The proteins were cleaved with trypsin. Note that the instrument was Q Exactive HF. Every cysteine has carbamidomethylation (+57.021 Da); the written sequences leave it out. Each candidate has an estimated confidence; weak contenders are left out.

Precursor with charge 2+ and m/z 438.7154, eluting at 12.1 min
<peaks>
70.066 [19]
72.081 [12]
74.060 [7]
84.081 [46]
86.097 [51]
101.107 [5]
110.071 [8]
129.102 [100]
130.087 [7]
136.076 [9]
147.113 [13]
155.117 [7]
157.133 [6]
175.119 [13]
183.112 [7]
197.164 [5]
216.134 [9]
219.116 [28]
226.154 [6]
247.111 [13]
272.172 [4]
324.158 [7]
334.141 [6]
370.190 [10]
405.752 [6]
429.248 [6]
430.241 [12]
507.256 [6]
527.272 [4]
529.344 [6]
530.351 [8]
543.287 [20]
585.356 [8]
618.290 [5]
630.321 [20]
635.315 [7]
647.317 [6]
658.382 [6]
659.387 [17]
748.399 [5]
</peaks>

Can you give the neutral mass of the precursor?
875.416 Da, from (m/z − 1.00728) × 2.

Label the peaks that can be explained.
70.066 (immonium P), 72.081 (immonium V), 175.119 (y1), 183.112 (b2-CH4SO), 219.116 (a2), 247.111 (b2), 272.172 (y2), 334.141 (b3), 543.287 (y5), 630.321 (y6)

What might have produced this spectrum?
M(+15.99)VSPSSPR - 0.99

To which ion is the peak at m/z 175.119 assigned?
m/z: 175.119 | Ion: y1 | Description: the last residue (R), charge 1+

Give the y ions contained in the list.
y1, y2, y5 and y6.

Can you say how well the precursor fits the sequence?
Compared with the calculated m/z (438.7158), the error amounts to -1.0 ppm.

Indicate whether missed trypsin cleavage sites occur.
No missed sites.